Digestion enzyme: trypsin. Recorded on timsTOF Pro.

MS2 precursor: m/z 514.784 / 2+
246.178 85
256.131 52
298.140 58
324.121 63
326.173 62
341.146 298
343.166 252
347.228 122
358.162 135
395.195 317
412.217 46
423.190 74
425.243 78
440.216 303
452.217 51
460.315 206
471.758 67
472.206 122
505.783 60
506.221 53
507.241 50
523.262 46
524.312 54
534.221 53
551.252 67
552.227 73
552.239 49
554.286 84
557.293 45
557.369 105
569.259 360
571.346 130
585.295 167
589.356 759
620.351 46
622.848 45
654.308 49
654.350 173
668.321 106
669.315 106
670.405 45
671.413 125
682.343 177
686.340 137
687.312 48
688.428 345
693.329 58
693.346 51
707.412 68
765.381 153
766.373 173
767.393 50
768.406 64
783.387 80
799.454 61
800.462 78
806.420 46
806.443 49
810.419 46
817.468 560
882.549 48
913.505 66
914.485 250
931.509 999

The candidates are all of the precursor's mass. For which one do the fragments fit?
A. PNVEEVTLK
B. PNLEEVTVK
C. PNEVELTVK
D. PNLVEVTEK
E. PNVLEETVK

Final answer: C, PNEVELTVK.

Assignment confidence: 99%
Fragment assignments:
246.178 y2
324.121 b3-NH3
341.146 b3
347.228 y3
358.162 int EVE
412.217 a4
423.190 b4-NH3
440.216 b4
460.315 y4
472.206 int NEVE
505.783 precursor-H2O++
551.252 b5-H2O
552.227 b5-NH3
569.259 b5
571.346 y5-H2O
589.356 y5
654.350 a6
670.405 y6-H2O
682.343 b6
688.428 y6
765.381 b7-H2O
766.373 b7-NH3
783.387 b7
799.454 y7-H2O
817.468 y7
913.505 y8-H2O
914.485 y8-NH3
931.509 y8